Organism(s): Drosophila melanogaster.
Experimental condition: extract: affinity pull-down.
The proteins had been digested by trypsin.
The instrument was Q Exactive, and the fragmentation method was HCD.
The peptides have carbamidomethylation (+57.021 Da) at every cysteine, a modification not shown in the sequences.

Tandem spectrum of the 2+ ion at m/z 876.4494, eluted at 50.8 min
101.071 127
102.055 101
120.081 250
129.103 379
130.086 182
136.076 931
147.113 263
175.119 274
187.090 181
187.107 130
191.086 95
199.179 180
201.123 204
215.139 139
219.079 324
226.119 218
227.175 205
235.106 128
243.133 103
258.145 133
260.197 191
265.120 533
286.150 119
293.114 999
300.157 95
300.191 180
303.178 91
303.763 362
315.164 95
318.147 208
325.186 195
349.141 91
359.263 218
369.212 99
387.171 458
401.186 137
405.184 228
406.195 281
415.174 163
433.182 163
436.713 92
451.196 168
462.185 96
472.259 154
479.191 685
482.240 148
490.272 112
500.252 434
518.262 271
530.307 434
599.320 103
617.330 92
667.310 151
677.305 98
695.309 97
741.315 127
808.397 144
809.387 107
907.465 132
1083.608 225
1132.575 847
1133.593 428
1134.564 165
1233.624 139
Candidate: YELLTPQVYDQVQR
How sure: 99%
Competing matches: none
Modifications: none | Elemental formula: C79H122N20O25 | Calculated monoisotopic mass: 1750.8890 Da | Mass error: -2.7 ppm | Bonds covered: 10 of 13 | Neutral mass: 1750.884 Da
Annotation: Q immonium (101.071), E immonium (102.055), Y immonium (136.076), y1 (175.119), a2 (265.120), y2-NH3 (286.150), b2 (293.114), y2 (303.178), internal-PQV (325.186), b3 (406.195), y8²⁺ (518.262), y4 (530.307), y6 (808.397), y7 (907.465), y9 (1132.575), y10 (1233.624)